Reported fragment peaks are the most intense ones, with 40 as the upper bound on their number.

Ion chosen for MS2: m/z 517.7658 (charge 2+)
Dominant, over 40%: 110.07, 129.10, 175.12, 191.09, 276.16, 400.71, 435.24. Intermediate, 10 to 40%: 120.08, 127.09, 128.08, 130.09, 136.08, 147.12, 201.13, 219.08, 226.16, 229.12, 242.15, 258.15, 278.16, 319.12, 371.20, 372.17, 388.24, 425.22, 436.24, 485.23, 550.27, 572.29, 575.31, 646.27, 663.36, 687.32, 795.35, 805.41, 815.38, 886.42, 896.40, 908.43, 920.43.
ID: YAHLDPYR
Posterior probability: 95%
Modified residues: none | Elemental formula: C48H67N13O13 | Theoretical neutral mass: 1033.4981 Da | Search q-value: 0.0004
Labelled peaks:
- y3, 435.24
- y1, 175.12
- y6²⁺, 400.71
- imm H, 110.07
- y5, 663.36
- b3, 372.17
- imm Y, 136.08
- y4, 550.27
Apparently also in the isolation window: M[Oxidation]AQDFSYR [z=2] - b2 219.08, y3 425.22, y4 572.29, y5 687.32, y6 815.38, y7 886.42

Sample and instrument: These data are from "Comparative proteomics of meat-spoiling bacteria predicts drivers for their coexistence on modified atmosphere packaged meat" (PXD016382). Digestion enzyme: trypsin. Tandem mass spectra were obtained on Q Exactive HF-X by means of HCD fragmentation.